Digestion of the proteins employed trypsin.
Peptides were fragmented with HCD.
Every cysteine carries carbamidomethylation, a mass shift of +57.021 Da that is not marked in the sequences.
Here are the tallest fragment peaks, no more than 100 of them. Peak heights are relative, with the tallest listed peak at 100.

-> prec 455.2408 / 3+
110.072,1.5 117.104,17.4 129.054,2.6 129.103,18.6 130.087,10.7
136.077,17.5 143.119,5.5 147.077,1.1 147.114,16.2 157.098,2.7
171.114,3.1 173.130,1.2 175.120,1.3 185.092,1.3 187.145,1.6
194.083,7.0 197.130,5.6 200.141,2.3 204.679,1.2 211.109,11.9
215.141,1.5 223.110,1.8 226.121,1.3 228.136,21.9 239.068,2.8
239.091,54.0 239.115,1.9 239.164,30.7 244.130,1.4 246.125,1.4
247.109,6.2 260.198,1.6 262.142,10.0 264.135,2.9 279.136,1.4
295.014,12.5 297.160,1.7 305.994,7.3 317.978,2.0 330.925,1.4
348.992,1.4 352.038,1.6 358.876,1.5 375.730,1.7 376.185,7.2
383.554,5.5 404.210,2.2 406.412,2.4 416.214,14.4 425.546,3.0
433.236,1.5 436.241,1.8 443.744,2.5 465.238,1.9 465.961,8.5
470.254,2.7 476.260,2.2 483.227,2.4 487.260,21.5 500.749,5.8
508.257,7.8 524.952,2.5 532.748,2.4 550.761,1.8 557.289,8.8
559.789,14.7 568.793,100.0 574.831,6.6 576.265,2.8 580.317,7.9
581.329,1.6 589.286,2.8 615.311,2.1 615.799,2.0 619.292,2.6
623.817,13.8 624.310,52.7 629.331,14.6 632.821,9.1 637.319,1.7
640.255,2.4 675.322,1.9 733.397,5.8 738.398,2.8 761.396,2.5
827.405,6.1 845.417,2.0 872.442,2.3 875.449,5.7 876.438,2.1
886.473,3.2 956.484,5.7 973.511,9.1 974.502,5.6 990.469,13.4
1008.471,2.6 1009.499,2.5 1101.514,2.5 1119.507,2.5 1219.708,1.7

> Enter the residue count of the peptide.
Peptide length = 12 residues.

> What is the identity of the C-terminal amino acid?
The residue is lysine (K).

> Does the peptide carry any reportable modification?
No modifications to list.

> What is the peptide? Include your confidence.
1) VQYSTRPGVNDK | very high, 99%

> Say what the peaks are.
{"y1-H2O": 129.103, "y1-NH3": 130.087, "imm(Y)": 136.077, "y1": 147.114, "GV internal": 157.098, "a2": 200.141, "b2-NH3": 211.109, "b2": 228.136, "y2-H2O": 244.130, "y2": 262.142, "y3": 376.185, "y8²⁺": 443.744, "PGVND internal": 483.227, "y9²⁺": 487.260, "YSTR internal": 508.257, "y10-H2O²⁺": 559.789, "y10²⁺": 568.793, "y11-H2O²⁺": 623.817, "y11-NH3²⁺": 624.310, "y6": 629.331, "y11²⁺": 632.821, "y8": 886.473, "y9-NH3": 956.484, "y9": 973.511}

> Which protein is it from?
E3 ubiquitin-protein ligase TRIM45 (TRIM45, Q9H8W5), residues 360 to 371.

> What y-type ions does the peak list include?
y1, y2, y3, y6, y8, y9, y10 and y11.